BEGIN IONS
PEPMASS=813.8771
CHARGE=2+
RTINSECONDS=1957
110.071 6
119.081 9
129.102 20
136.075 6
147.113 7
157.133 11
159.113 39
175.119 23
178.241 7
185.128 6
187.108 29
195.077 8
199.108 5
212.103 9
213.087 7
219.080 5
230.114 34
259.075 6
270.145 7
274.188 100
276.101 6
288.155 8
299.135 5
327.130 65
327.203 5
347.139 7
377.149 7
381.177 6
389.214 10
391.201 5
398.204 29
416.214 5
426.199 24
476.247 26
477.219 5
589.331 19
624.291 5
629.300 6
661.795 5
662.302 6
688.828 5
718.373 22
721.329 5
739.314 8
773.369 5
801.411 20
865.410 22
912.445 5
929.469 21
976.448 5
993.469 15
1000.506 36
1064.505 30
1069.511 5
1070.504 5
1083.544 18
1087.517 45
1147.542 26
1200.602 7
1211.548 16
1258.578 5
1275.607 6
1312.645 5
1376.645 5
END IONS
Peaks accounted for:
mz,ion
175.119,y1+ +R
274.188,y2+ +V
389.214,y3+ +D
476.247,y4+ +S
589.331,y5+ +L
718.373,y6+ +E
865.410,y7+ +M[+15.9949]
993.469,y8+ +Q
1064.505,y9+ +A
1211.548,y10+ +M[+15.9949]
187.108,b2+ +SV
288.155,b3+ +T
416.214,b4+ +Q
801.411,y7-CH4SO+
929.469,y8-CH4SO+
976.448,y8-NH3+
1000.506,y9-CH4SO+
1147.542,y10-CH4SO+
1275.607,y11-CH4SO+
661.795,y11-NH3++
1376.645,y12-CH4SO+
270.145,b3-H2O+
398.204,b4-H2O+
1087.517,b10-CH4SO+
159.113,a2+
212.103,internal-TQ-H2O
219.080,internal-M[+15.9949]A
230.114,internal-TQ
276.101,internal-QM[+15.9949]
347.139,internal-QM[+15.9949]A
377.149,internal-TQM[+15.9949]
662.302,y11-NH3++ isotope
Putative peptide: SVTQM[+15.9949]AQM[+15.9949]ELSDVR
Reliability: 99%
PTMs: oxidation on M5 and oxidation on M8; Chemical formula: C64H111N19O26S2; Calculated monoisotopic mass: 1625.7389 Da; Error: +0.5 ppm; Share of listed intensity explained: 69%; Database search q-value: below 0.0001; Neutral mass: 1625.740 Da

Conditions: Species: Prevotella intermedia ATCC 25611 = DSM 20706. Conditions of this sample: strain: ATCC 25611; medium: brain-heart infusion and tryptic soy broth with hemin, vitamin K and cysteine; time: 24 h growth. Digestion enzyme: trypsin. Analysis was carried out on Orbitrap Fusion Lumos.